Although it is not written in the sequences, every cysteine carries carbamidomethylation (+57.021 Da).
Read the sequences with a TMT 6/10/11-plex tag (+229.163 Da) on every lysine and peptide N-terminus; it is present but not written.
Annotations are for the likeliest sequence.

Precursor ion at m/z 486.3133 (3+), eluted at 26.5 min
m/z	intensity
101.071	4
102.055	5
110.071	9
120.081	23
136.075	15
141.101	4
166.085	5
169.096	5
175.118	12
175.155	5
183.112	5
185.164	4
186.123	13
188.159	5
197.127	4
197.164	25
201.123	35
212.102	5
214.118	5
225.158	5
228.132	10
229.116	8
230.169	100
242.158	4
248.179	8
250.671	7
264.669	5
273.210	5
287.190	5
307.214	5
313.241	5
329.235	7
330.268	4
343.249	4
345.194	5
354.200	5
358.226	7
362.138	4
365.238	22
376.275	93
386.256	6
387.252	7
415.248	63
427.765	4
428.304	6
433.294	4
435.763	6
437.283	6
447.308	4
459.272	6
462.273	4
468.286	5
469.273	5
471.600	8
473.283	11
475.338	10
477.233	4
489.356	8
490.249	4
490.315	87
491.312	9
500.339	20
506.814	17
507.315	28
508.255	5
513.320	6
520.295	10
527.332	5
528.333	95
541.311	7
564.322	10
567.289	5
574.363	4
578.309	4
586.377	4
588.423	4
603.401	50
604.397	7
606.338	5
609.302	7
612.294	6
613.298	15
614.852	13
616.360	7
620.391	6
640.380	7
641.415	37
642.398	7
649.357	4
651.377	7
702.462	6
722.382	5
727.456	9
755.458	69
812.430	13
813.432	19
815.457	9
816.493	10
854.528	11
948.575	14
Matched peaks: y1 +K (376.275), y2 +N (490.315), y3 +L (603.401), y4 +V (702.462), b1 +G (287.190), b2 +Q (415.248), b3 +I (528.333), b4 +I (641.415), b5 +N (755.458), b6 +V (854.528), y3-NH3 (586.377), a2 (387.252), a3 (500.339), internal NV-CO (186.123), internal NV (214.118), internal IN (228.132), internal QIIN (469.273), Imm-Q (101.071), tag ion (230.169)
Peptide matches:
- GQIINVLNK [99%]
Modifications: only the fixed ones
Formula: C60[13C]8H119N15[15N]2O17
Calculated monoisotopic mass: 1455.9179 Da
Share of listed intensity explained: 51%
Bond coverage: 8 of 8
Taxon: Gallus gallus
Stretches of unproven order: none

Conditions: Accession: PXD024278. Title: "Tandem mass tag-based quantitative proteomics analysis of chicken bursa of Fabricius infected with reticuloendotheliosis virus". The sample was prepared from Gallus gallus. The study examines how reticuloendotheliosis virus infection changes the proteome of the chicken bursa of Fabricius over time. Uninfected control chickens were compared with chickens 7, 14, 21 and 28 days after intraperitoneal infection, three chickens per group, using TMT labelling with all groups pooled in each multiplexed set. Proteins were digested with trypsin. The instrument was Q Exactive Plus, and the fragmentation method was HCD.